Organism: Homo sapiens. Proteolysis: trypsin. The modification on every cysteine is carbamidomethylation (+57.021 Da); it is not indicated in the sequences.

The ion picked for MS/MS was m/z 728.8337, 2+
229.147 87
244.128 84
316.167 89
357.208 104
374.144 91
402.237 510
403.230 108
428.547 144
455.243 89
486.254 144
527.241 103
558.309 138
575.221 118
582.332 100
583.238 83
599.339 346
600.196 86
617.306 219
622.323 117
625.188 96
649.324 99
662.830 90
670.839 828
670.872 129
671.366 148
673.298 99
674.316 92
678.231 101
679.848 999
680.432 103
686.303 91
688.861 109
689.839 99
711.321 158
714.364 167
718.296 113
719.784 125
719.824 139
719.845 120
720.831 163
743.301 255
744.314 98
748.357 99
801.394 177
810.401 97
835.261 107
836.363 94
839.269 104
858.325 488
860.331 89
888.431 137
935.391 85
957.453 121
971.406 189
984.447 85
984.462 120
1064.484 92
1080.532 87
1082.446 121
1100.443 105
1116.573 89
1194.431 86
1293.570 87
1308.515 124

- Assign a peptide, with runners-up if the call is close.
  #1 DKIELDSSS(+79.97)PASK	0.98

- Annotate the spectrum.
  679.848 = p-H3PO4^2 | 402.237 = y4 | 858.325 = y8 | 599.339 = b5 | 743.301 = y7 | 971.406 = y9 | 801.394 = b7 | 714.364 = b6 | 486.254 = b4 | 719.824 = p-H2O^2 | 888.431 = b8 | 957.453 = b9-H3PO4 | 1082.446 = y10-H2O | 622.323 = y12-H3PO4^2 | 1100.443 = y10 | 357.208 = b3 | 244.128 = b2

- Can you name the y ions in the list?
  y4, y7, y8, y9 and y10.

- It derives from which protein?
  Cyclin-dependent kinase 2-interacting protein (CINP, Q9BW66), residues 62 to 74.

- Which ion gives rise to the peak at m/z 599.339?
  At m/z 599.339: b5, corresponding to the first 5 residues (DKIEL), charge 1+.

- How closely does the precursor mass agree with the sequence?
  The error is +2.4 ppm relative to the theoretical m/z of 728.8320.